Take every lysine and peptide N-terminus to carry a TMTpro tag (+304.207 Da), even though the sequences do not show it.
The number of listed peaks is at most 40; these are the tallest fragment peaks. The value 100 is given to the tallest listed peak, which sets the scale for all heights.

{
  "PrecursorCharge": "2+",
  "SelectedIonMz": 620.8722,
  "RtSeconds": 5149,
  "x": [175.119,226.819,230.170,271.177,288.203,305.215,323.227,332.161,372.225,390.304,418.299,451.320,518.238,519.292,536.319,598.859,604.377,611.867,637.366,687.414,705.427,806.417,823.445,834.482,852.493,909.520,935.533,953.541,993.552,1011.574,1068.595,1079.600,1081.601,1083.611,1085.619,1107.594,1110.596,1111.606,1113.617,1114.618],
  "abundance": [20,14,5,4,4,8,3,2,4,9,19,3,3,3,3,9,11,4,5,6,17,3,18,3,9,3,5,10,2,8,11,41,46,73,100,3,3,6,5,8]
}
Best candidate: IWTFTLR - very high, 99%
Formula: C54[13C]7H94N12[15N]2O13
Calculated monoisotopic mass: 1239.7300 Da
Explained intensity: 32%
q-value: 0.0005
Residues whose order the peaks leave open: none
Fragment assignments:
175.119: y1
288.203: y2
536.319: y4
637.366: y5
823.445: y6
418.299: b1
604.377: b2
705.427: b3
852.493: b4
953.541: b5
271.177: y2-NH3
372.225: y3-NH3
519.292: y4-NH3
806.417: y6-NH3
687.414: b3-H2O
834.482: b4-H2O
935.533: b5-H2O
390.304: a1
611.867: precursor-H2O^2
305.215: intact tag

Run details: The protease used was trypsin. Measured on Orbitrap Fusion Lumos.